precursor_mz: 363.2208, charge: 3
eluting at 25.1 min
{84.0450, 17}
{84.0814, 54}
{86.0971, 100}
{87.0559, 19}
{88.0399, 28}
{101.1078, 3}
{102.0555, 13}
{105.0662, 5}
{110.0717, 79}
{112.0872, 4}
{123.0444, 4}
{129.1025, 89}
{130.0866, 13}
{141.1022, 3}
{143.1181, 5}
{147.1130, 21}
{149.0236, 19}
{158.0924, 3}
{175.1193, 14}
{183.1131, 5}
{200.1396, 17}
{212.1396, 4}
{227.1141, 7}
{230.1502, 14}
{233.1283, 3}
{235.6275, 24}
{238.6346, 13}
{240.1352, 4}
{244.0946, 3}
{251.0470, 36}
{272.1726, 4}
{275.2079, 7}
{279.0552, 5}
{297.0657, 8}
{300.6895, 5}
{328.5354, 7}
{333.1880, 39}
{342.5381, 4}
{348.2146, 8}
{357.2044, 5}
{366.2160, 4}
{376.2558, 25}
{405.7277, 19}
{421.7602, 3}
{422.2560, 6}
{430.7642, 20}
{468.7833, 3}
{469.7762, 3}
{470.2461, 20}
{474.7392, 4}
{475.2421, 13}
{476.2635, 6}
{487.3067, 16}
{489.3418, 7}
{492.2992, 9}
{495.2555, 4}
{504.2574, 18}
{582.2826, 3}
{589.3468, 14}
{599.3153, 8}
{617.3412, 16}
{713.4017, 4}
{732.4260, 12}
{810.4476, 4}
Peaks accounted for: 84.0450 imm. E-H2O, 84.0814 imm. K-NH3, 86.0971 imm. L/I, 87.0559 a1, 101.1078 imm. K, 102.0555 imm. E, 129.1025 y1-H2O, 130.0866 y1-NH3, 147.1130 y1, 200.1396 a2, 275.2079 y2, 300.6895 y5-H2O++, 376.2558 y3, 421.7602 y7-H2O++, 430.7642 y7++, 487.3067 y8++, 489.3418 y4, 599.3153 b5, 732.4260 y6
Top hit: NLKNEITKK
Estimated confidence: secure
Elemental formula: C47H86N14O15 | Monoisotopic mass: 1086.6397 Da | Error: +0.8 ppm | Backbone bonds with an ion: 7 of 8 | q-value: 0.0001 | Measured neutral mass: 1086.641 Da | Stretches of unproven order: N4-E5

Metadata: Species in the dataset: Homo sapiens and Mus musculus. The digesting enzyme was trypsin. Note that the instrument was Q Exactive.